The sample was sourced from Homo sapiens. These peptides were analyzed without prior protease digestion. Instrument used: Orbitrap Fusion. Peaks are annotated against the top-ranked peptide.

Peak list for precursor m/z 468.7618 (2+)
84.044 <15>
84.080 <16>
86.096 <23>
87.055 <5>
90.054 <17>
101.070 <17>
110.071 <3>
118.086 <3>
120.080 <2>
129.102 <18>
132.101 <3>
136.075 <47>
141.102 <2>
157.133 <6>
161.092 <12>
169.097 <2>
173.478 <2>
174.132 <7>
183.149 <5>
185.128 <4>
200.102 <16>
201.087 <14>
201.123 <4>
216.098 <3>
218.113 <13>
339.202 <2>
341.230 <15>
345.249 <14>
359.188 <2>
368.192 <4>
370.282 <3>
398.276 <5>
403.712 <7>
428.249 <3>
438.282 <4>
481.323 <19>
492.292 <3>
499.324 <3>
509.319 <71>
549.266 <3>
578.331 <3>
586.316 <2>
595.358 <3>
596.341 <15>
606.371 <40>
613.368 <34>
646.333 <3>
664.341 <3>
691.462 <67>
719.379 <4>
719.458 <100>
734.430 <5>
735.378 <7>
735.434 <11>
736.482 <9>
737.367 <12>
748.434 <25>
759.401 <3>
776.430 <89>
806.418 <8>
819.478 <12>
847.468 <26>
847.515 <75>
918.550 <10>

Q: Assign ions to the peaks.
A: {"y1": 90.054, "y2": 161.092, "b4": 398.276, "b5": 499.324, "b6": 613.368, "b7": 776.430, "b8": 847.468, "b6-H2O": 595.358, "b6-NH3": 596.341, "b7-NH3": 759.401, "a4": 370.282, "a7": 748.434, "a8": 819.478, "imm(K-NH3)": 84.080, "imm(L/I)": 86.096, "imm(N)": 87.055, "imm(Y)": 136.075}

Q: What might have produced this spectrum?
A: KVGLTNYAA [99%]

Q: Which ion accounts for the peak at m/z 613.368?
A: That's b6 at m/z 613.368, in other words the first 6 residues (KVGLTN), charge 1+.

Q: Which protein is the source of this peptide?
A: Large ribosomal subunit protein uL18 (RPL5, P46777), residues 89 to 97.